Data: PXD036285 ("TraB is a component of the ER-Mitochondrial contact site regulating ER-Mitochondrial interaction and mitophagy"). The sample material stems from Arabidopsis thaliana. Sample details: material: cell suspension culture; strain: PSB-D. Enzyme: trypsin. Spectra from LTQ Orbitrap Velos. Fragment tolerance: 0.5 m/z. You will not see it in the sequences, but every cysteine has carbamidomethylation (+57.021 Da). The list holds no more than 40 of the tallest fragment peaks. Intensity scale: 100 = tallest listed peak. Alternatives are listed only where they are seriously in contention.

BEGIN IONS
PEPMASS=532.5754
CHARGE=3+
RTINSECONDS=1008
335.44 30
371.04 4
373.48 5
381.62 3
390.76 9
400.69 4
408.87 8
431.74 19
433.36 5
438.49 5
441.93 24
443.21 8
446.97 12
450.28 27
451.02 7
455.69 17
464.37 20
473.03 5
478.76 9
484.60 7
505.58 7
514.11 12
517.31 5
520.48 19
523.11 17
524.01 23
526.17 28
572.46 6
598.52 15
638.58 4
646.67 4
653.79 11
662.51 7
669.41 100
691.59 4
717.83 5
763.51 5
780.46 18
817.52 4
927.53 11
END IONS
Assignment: SGQQHNQFPEHMR (high)
Modifications: none; Calculated mass: 1594.7059 Da; Cleavages seen: 7 of 12; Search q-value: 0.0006; Precursor neutral mass: 1594.704 Da
Assigned peaks: 335.44 [y5++], 390.76 [b7++], 408.87 [y6++], 443.21 [y3+], 473.03 [y7++], 572.46 [y4+], 598.52 [y9++], 662.51 [y10++], 669.41 [y5+], 780.46 [b7+], 927.53 [b8+]